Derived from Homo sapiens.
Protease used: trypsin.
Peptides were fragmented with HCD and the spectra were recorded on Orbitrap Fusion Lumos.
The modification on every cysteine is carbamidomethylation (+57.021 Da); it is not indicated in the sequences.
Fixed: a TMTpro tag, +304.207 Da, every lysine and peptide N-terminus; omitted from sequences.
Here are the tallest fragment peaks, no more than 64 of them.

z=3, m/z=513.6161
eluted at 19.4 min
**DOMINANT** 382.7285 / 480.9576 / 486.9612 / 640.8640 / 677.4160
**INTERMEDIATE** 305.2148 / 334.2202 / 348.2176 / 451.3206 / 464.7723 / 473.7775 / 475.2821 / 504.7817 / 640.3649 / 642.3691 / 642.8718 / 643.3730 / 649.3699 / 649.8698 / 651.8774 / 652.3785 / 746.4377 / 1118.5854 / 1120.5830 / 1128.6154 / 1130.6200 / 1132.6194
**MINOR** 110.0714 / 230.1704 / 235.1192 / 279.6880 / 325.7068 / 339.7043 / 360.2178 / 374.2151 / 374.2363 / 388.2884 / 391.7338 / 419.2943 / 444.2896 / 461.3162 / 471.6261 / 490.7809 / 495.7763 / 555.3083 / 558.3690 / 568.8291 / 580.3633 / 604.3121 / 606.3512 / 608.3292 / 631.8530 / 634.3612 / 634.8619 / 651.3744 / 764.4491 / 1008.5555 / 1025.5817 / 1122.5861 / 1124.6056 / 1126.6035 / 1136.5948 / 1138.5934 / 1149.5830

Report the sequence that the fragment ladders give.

Precursor (3+) at m/z 513.6161: neutral mass 1537.826 Da.

y ladder as read from the C-terminus, with water plus a proton (19.018) as the base:
y1 451.3206: +432.3028 = K(+304.21)
y2 580.3633: +129.0427 = E
y3 677.4160: +97.0527 = P
Mass difference, last y ion to MH+: 861.42 = a gap, left open

b ions: N-terminus first, starting mass one proton (1.007):
b1 461.3162: +460.3089 = R with the terminal +304.21
b2 558.3690: +97.0528 = P

Across the two ladders, b 558.3690 to the complement of y 677.4160: 304.06 = a gap, left open

Sequence with mass gaps: RP[304.06]PEK.

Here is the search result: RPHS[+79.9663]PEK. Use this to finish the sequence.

HS[+79.9663] accounts for the 304.06 gap (calc. 304.057).
The whole peptide comes to 1537.826 Da, against 1537.826 measured.

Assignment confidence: firm, 99%
Fragment assignments: imm(H) (110.0714), b2++ (279.6880), whole tag (305.2148), b3-NH3++ (339.7043), b3++ (348.2176), b4-H3PO4++ (382.7285), y1 (451.3206), b1 (461.3162), precursor-H3PO4+++ (480.9576), y6-H3PO4++ (490.7809), b6-H3PO4++ (495.7763), b2 (558.3690), y2 (580.3633), y3 (677.4160), y4-H3PO4 (746.4377), b4-H3PO4 (764.4491)